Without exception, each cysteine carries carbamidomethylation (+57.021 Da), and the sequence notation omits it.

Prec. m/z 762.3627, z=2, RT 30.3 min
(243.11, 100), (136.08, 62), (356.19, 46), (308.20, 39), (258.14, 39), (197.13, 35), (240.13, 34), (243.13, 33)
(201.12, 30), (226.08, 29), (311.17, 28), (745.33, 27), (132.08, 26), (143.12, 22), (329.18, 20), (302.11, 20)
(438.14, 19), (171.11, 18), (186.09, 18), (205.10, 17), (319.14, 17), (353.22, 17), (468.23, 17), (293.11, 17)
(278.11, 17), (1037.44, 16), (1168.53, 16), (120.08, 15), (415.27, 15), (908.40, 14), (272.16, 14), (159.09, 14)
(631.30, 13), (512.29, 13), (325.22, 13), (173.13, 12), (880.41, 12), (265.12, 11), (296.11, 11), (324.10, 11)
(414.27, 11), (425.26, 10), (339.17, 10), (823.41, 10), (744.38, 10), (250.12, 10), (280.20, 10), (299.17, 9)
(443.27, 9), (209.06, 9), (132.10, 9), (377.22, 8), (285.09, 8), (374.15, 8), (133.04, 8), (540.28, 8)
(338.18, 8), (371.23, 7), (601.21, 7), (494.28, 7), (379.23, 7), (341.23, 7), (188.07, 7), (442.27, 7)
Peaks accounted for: 132.10 y1, 1168.53 y9, 243.11 b2, 356.19 b3, 823.41 b7, 243.13 y2-18, 226.08 b2-17, 338.18 b3-18, 339.17 b3-17, 308.20 internal-LPP, 438.14 internal-CYN, 468.23 internal-PPIC, 601.21 internal-CYNY, 745.33 internal-PPICYN, 133.04 imm(C(cam)), 136.08 imm(Y)
Call: NQLPPICYNYEI - leaning, 75%

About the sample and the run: Source organism: Homo sapiens. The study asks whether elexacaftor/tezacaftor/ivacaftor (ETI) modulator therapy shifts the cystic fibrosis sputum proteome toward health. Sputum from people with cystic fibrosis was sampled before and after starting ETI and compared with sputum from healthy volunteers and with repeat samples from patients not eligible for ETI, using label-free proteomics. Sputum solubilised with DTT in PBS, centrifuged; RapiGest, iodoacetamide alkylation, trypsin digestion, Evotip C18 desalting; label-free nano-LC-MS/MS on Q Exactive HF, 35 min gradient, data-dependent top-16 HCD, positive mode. Experimental condition: material: sputum. The peptides come from proteins digested with trypsin. Source instrument: Q Exactive HF.